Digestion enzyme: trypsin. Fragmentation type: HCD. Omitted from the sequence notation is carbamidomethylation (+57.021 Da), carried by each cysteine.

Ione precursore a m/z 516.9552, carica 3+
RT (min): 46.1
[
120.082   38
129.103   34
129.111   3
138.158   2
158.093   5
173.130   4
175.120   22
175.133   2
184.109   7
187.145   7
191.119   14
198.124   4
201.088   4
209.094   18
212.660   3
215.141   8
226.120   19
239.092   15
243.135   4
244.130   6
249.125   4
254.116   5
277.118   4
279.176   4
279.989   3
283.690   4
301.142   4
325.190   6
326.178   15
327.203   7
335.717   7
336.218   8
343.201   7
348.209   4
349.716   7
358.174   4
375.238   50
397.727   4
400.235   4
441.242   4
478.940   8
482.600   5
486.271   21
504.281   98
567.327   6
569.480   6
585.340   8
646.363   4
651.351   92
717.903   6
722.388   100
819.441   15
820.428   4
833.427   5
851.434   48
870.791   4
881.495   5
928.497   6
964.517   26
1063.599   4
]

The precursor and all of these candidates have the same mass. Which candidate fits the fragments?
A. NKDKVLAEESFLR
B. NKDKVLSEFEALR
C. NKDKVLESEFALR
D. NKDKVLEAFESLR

NKDKVLEAFESLR, choice D. b and y ions matched: 11 for A, 9 for B, 10 for C and 13 for D.

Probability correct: 99%
What each peak is: 175.120 [y1+], 375.238 [y3+], 504.281 [y4+], 651.351 [y5+], 326.178 [y5++], 722.388 [y6+], 851.434 [y7+], 964.517 [y8+], 717.903 [y12++], 478.940 [y12+++], 358.174 [b3+], 486.271 [b4+], 585.340 [b5+], 349.716 [b6++], 158.093 [y1-NH3+], 244.130 [y4-NH3++], 833.427 [y7-H2O+], 226.120 [b2-NH3+], 567.327 [b5-H2O+], 441.242 [b8-NH3++], 201.088 [int EA], 215.141 [int LE-CO], 243.135 [int LE], 249.125 [int FE-CO], 277.118 [int FE], 343.201 [int DKV], 120.082 [immonium F]